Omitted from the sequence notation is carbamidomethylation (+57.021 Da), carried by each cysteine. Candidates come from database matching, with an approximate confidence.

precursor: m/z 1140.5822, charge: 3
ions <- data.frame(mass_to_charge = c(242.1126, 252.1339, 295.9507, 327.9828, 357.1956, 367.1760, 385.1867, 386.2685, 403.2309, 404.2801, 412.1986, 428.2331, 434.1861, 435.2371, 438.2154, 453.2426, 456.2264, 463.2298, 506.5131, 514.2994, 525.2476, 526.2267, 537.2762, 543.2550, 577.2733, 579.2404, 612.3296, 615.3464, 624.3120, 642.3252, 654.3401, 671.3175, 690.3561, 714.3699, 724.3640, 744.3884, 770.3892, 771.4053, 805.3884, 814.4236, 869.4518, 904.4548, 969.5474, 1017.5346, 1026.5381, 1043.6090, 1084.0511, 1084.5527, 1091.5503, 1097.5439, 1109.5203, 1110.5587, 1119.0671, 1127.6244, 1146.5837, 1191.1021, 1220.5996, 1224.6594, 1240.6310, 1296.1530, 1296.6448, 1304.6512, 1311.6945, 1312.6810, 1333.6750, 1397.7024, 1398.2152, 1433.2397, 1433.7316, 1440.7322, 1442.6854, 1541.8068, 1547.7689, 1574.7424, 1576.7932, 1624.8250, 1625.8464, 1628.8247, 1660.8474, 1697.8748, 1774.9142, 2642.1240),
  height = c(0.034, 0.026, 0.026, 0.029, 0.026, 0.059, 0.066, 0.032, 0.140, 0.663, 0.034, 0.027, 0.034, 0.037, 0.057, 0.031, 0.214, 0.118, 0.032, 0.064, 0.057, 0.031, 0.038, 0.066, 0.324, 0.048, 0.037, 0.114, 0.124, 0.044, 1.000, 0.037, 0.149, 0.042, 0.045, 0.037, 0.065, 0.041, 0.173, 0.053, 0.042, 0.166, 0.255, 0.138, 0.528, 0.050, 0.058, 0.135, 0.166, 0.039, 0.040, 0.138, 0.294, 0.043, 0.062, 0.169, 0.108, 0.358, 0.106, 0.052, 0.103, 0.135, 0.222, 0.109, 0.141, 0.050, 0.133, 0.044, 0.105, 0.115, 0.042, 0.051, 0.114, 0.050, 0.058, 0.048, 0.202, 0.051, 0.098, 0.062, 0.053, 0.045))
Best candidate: AVPTWASVQVVDDPGSLASVESPGTPKETPIER
Conf.: 0.99
Modified residues: none
Calculated mass: 3418.7256 Da
Mass error: -0.3 ppm
Intensity explained: 39%
Bond coverage: 16 of 32
Order not fixed by the main ion series: A1-P3, T4-W5, S7-V8, V11-D12, P14-L17, A18-V20, P23-T25, P26-K27, P30-R33
Identified fragments: [(242.11, "internal-PGS"), (367.18, "internal-PTW-H2O"), (385.19, "internal-PTW"), (428.23, "y(7)-NH3^2+"), (456.23, "internal-PTWA"), (514.30, "y(4)"), (537.28, "b(5)-H2O"), (543.26, "internal-PTWAS"), (615.35, "y(5)"), (642.33, "internal-PTWASV"), (744.39, "y(6)"), (969.55, "y(8)"), (1017.53, "y(20)-H2O^2+"), (1026.54, "y(20)^2+"), (1084.05, "y(21)^2+"), (1084.55, "y(21)^2+ isotope"), (1191.10, "y(23)^2+"), (1224.66, "y(11)"), (1240.63, "y(24)^2+"), (1296.15, "y(25)-NH3^2+"), (1296.64, "y(25)-NH3^2+ isotope"), (1304.65, "y(25)^2+"), (1311.69, "y(12)"), (1397.70, "y(27)^2+"), (1398.22, "y(27)^2+ isotope"), (1433.24, "y(28)^2+"), (1433.73, "y(28)^2+ isotope"), (1440.73, "y(13)"), (1576.79, "y(30)^2+"), (1697.87, "y(16)")]

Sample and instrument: The biological material was derived from Homo sapiens. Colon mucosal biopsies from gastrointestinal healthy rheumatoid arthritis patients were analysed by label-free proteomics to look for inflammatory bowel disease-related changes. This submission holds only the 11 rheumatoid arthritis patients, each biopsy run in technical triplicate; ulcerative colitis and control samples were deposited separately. Sample conditions: material: colon mucosa biopsy; clinical group: rheumatoid arthritis, gastrointestinal healthy; method: label-free LC-MS/MS, Q Exactive Plus, positive DDA. Enzyme: trypsin. Note that fragmentation was by HCD.